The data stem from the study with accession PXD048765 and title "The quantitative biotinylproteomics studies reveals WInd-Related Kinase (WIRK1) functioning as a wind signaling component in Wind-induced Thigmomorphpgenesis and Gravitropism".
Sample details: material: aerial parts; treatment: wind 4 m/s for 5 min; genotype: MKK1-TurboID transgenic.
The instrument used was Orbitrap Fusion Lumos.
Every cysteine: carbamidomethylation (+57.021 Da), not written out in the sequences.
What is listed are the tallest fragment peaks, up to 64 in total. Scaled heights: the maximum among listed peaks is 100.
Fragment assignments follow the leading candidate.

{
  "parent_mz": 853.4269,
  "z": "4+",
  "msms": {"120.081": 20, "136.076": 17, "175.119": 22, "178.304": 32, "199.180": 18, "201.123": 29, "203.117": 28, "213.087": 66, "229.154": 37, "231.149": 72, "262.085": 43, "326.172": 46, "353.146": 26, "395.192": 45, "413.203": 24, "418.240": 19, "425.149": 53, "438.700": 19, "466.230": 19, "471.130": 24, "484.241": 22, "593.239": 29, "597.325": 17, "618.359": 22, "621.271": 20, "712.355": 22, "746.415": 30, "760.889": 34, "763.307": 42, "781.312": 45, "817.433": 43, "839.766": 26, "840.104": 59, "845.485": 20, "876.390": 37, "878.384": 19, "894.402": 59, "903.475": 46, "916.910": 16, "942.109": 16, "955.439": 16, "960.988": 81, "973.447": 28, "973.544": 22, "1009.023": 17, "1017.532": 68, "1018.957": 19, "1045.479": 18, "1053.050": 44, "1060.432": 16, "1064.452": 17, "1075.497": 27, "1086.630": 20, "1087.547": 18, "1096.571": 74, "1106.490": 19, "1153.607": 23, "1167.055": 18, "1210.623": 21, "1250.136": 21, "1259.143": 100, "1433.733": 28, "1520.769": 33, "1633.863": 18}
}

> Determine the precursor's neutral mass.
3409.678 Da, where the mass equals 4 times (m/z − 1.00728).

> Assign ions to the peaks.
* 175.119 = y1+
* 418.240 = y3+
* 618.359 = y5+
* 746.415 = y6+
* 845.485 = y7+
* 973.544 = y8+
* 1086.630 = y9+
* 1433.733 = y12+
* 1520.769 = y13+
* 760.889 = y13++
* 1633.863 = y14+
* 817.433 = y14++
* 903.475 = y16++
* 960.988 = y17++
* 1017.532 = y18++
* 1053.050 = y19++
* 1096.571 = y20++
* 1210.623 = y22++
* 1259.143 = y23++
* 839.766 = y23+++
* 262.085 = b2+
* 425.149 = b3+
* 593.239 = b5+
* 781.312 = b7+
* 894.402 = b8+
* 1106.490 = b10+
* 1009.023 = y18-NH3++
* 1087.547 = y20-H2O++
* 1250.136 = y23-H2O++
* 763.307 = b7-H2O+
* 876.390 = b8-H2O+
* 973.447 = b9-H2O+
* 201.123 = int. LS
* 213.087 = int. PD
* 326.172 = int. IPD
* 413.203 = int. PDLS
* 484.241 = int. PDLSA
* 597.325 = int. PDLSAI
* 136.076 = Y immonium
* 840.104 = y23+++ isotope

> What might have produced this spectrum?
NM(+15.99)YPASTIPDLSAIDTALSSMELQVQSIKDR [very strong]

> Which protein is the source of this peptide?
SKA complex subunit 1 homolog (At3g60660, Q9LZZ7), residues 32 to 62.

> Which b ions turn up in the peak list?
b2, b3, b5, b7, b8 and b10.

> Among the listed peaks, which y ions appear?
y1, y3, y5, y6, y7, y8, y9, y12, y13, y14, y16, y17, y18, y19, y20, y22 and y23.